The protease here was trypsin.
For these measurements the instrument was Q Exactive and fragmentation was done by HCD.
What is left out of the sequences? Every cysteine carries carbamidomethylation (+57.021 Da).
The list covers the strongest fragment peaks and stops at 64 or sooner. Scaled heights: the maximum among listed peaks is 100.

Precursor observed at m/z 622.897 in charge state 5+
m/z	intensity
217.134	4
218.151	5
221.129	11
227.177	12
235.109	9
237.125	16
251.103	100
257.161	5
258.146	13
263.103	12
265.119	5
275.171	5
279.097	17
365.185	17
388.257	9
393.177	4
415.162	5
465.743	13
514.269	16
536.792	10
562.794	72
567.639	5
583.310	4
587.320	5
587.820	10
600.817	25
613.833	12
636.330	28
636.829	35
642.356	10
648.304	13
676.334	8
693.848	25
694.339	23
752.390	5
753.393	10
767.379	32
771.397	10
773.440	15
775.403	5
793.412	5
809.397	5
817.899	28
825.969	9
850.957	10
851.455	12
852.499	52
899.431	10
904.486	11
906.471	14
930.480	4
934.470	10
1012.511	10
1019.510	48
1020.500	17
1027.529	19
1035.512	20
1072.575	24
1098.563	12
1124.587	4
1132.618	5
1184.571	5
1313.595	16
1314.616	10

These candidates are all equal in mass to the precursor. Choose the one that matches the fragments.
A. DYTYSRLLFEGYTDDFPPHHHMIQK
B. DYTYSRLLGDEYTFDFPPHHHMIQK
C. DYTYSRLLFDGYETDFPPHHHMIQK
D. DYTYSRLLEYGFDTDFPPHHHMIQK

Option B.

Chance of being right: 99%
Identified fragments:
y2: 275.171
y3: 388.257
y6: 793.412
y7: 930.480
y7^2: 465.743
y8: 1027.529
y8^2: 514.269
y9: 1124.587
y9^2: 562.794
y10^2: 636.330
y11^2: 693.848
y12^2: 767.379
y13^2: 817.899
b2: 279.097
b7: 899.431
b8: 1012.511
b10: 1184.571
b11: 1313.595
y2-H2O: 257.161
y2-NH3: 258.146
y13-NH3^2: 809.397
b11-H2O^2: 648.304
a2: 251.103
internal-LL: 227.177
internal-FD-CO: 235.109
internal-YT-CO: 237.125
internal-FD: 263.103
internal-YT: 265.119
y10^2 isotope: 636.829